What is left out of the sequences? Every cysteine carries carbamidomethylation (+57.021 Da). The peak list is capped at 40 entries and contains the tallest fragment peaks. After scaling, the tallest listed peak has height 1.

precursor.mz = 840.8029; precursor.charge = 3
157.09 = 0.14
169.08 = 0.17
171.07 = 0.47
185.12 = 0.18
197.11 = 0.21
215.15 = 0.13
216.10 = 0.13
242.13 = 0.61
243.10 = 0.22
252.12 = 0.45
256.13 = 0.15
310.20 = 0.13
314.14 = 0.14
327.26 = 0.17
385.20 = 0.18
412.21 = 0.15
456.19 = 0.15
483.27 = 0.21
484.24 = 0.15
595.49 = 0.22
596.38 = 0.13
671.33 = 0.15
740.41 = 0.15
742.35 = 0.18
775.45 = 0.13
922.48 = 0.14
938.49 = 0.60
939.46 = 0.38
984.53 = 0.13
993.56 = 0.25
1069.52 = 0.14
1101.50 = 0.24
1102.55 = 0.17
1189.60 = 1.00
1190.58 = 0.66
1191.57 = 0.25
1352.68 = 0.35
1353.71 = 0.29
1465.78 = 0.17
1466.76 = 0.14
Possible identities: unknown

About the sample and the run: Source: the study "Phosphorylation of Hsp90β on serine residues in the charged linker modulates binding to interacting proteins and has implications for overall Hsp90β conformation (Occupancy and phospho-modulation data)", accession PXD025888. The sample derives from Homo sapiens. These spectra were measured on Orbitrap Fusion. The fragment scans are low resolution (about ±0.5 m/z).